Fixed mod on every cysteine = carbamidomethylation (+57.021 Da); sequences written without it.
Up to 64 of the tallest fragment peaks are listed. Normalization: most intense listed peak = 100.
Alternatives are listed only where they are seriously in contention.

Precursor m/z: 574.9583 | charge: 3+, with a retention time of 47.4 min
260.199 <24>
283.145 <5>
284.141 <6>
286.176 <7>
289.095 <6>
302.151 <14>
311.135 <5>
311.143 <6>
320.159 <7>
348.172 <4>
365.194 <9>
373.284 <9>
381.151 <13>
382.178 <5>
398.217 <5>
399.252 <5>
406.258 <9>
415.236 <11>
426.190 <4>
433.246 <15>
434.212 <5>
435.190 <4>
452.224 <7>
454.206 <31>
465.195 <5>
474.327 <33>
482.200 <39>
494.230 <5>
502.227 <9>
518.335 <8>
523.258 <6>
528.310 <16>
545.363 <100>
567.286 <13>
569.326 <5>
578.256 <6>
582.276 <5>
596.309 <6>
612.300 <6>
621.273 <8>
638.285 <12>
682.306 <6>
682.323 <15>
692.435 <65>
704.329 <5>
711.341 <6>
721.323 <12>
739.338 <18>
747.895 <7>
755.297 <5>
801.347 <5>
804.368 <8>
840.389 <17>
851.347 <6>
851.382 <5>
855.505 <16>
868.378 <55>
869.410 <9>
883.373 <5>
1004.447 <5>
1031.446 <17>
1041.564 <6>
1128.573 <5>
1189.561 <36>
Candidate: TENHISGEYFATIIK
Certainty: 0.99
Elemental formula: C78H119N19O25
Monoisotopic mass: 1721.8625 Da
Matched intensity: 67%
Backbone bonds with an ion: 10 of 14
Neutral mass: 1721.853 Da
Residues the ladder does not order: T1-H4, I14-K15
Ions assigned:
  260.20 y2
  286.18 int(ATI)
  302.15 int(FAT-18)
  320.16 int(FAT)
  365.19 int(NHI)
  373.28 y3
  381.15 int(ENH)
  382.18 int(YFA)
  433.25 int(FATI)
  452.22 int(NHIS)
  454.21 a4
  474.33 y4
  482.20 b4
  545.36 y5
  578.26 b5-17
  682.32 b6
  692.44 y6
  711.34 a7
  721.32 b7-18
  739.34 b7
  840.39 a8
  851.35 b8-17
  855.51 y7
  868.38 b8
  1031.45 b9
  1041.56 y9
  1128.57 y10

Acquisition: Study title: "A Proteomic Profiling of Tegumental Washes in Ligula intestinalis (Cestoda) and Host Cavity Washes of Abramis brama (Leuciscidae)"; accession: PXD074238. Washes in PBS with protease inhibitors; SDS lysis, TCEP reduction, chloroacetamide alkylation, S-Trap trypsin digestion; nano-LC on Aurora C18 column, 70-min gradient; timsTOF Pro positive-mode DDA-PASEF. Recorded for this sample: extract: PBS wash with protease inhibitors. The digesting enzyme was trypsin. The instrument in this experiment was timsTOF Pro.